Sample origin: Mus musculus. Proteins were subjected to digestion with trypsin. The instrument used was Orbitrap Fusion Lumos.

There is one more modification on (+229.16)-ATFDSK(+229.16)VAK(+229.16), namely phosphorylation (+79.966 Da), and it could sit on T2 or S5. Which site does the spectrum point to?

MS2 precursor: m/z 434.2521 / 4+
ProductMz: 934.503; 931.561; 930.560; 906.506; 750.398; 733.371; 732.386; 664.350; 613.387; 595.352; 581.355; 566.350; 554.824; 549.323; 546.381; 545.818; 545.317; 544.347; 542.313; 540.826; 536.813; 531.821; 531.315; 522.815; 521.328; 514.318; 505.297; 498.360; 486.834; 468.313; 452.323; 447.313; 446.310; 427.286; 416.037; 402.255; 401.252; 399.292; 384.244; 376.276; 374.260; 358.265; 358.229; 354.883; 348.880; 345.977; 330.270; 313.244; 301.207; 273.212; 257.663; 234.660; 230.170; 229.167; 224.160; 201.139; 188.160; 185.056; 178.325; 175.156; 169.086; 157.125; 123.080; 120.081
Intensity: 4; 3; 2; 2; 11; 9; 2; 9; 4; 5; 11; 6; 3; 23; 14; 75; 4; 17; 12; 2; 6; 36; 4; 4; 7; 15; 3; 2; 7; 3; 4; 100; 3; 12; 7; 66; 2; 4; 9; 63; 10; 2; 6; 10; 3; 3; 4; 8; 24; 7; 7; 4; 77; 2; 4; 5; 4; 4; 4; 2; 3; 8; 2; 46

Position of the modification: S5. Written out: (+229.16)-ATFDS(+79.97)K(+229.16)VAK(+229.16). With the modification on S5 there is a fit to b2 at 402.255, b3 at 549.323 and b4 at 664.350; with it on T2 there is not.

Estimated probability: 0.99
Identified fragments: 120.081 Imm-F, 224.160 y2++, 230.170 tag ion, 273.212 a1, 301.207 b1, 358.265 y1-H2O, 374.260 a2, 376.276 y1, 384.244 b2-H2O, 402.255 b2, 447.313 y2, 452.323 y4++, 486.834 y5-H3PO4++, 521.328 a3, 531.315 b3-H2O, 544.347 y6-H3PO4++, 545.818 b6-H3PO4++, 546.381 y3, 549.323 b3, 595.352 b7-H3PO4++, 664.350 b4, 733.371 b5-H3PO4